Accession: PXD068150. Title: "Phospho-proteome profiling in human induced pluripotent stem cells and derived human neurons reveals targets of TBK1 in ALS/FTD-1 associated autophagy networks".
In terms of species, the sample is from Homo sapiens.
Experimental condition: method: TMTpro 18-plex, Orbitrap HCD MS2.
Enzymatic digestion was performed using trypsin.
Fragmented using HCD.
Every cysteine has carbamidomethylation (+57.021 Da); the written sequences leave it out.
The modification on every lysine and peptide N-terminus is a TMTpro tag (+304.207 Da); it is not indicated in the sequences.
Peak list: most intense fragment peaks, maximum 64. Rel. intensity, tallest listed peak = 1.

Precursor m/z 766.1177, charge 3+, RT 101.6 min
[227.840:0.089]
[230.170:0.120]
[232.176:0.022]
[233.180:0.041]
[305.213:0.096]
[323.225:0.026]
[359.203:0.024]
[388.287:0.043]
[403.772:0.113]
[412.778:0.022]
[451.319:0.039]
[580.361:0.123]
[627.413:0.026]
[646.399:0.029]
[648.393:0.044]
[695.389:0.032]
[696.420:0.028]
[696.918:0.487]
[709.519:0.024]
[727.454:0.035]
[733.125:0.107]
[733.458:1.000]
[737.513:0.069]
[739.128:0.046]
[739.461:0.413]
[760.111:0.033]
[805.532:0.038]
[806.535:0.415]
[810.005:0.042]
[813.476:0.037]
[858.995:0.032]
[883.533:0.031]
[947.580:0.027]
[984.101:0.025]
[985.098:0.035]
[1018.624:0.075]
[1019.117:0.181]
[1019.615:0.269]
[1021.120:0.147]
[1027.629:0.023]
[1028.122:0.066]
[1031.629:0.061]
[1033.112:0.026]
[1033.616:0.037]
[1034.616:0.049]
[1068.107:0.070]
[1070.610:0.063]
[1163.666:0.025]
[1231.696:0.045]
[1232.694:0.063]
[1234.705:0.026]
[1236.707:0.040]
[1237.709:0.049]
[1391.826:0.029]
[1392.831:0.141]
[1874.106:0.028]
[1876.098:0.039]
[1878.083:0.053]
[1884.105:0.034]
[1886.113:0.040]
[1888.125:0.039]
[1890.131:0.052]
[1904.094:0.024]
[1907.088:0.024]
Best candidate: KS(+79.97)PPKADEK
Chance of being right: 0.99
Modifications: phosphorylation on S2; Chemical formula: C75[13C]28H175N16[15N]8O30P; Calculated monoisotopic mass: 2295.3346 Da; Mass error: -1.4 ppm; Explained intensity: 49%; From protein: Peptidyl-prolyl cis-trans isomerase G (PPIG, Q13427); Protein's organism: Homo sapiens; Observed mass: 2295.331 Da
Matched peaks: y1 (451.32), y2 (580.36), y3 (695.39), y6^2 (648.39), y7 (1392.83), y7^2 (696.92), b1 (737.51), b7^2 (859.00), b2-H3PO4 (806.54), b2-H3PO4^2 (403.77), b7-H3PO4^2 (810.01), a1 (709.52), precursor-H3PO4^3 (733.46), precursor-H2O^3 (760.11), internal PPK (627.41), internal PPKAD (813.48), cleaved tag (305.21)